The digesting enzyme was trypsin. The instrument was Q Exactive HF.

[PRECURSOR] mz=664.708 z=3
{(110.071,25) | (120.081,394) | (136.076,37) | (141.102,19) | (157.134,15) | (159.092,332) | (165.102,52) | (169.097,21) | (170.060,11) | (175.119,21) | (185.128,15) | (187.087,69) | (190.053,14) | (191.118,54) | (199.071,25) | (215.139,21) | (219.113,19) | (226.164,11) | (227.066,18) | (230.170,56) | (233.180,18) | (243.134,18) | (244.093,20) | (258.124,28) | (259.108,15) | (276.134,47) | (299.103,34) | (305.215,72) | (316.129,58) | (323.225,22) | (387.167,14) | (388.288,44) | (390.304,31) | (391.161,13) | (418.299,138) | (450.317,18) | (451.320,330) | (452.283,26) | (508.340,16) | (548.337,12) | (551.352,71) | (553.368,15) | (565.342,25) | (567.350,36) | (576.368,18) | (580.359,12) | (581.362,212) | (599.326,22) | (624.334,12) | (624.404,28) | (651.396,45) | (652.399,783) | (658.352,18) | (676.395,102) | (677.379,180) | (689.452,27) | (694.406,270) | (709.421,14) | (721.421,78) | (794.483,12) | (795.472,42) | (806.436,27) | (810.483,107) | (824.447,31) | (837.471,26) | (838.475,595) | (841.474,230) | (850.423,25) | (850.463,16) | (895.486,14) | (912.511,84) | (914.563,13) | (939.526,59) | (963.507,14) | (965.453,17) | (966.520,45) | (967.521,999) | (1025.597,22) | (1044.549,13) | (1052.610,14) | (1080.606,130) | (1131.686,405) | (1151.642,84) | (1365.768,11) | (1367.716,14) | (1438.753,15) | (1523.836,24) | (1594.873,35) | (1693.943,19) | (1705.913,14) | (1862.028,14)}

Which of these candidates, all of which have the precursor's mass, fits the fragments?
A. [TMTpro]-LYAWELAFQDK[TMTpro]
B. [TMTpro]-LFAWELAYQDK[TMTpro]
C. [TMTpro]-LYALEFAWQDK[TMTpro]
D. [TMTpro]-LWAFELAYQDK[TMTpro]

[TMTpro]-LYAWELAFQDK[TMTpro], option A.

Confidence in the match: almost certain, 99%
Interpreted peaks: y1 = 451.320, y1^2 = 226.164, y3 = 694.406, y4 = 841.474, y5 = 912.511, y6 = 1025.597, b1 = 418.299, b2 = 581.362, b3 = 652.399, b4 = 838.475, b5 = 967.521, b6 = 1080.606, b7 = 1151.642, y2-18 = 548.337, y3-18 = 676.395, y3-17 = 677.379, y4-17 = 824.447, y5-17 = 895.486, a1 = 390.304, a2 = 553.368, a3 = 624.404, a4 = 810.483, a5 = 939.526, a6 = 1052.610, internal-LA-28 = 157.134, internal-LA = 185.128, internal-AF-28 = 191.118, internal-EL-28 = 215.139, internal-AF = 219.113, internal-EL = 243.134, internal-QD = 244.093, internal-AW = 258.124, internal-FQ = 276.134, internal-WE = 316.129, internal-AWE = 387.167, internal-FQD = 391.161, imm F = 120.081, imm Y = 136.076, imm W = 159.092, whole tag = 305.215